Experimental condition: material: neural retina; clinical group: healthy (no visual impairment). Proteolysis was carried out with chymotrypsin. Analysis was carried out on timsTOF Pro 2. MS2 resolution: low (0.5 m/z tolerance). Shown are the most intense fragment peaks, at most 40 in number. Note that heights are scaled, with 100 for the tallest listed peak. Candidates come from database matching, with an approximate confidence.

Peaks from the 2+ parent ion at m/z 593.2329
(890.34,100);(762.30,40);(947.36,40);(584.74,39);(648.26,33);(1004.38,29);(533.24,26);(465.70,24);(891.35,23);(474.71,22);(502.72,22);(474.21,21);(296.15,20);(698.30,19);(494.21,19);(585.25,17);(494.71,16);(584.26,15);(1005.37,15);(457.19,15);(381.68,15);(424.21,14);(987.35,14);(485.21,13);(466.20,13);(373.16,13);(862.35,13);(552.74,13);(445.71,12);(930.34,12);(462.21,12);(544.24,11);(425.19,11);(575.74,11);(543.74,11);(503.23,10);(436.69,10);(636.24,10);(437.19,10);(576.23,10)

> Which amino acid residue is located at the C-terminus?
Tyrosine, written Y.

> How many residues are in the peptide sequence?
11 residues.

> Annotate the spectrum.
296.15 [y3+ +GGY], 424.21 [y4+ +Q], 533.24 [b5+], 648.26 [b6+ +D], 762.30 [b7+ +N], 890.34 [b8+ +Q], 947.36 [b9+ +G], 1004.38 [b10+ +G], 636.24 [y6-NH3+], 930.34 [b9-NH3+], 987.35 [b10-NH3+], 862.35 [a8+], 584.26 [precursor-H2O++], 891.35 [b8+ isotope], 1005.37 [b10+ isotope]

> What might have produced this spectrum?
GRDGM[+15.9949]DNQGGY
Estimated probability: 99%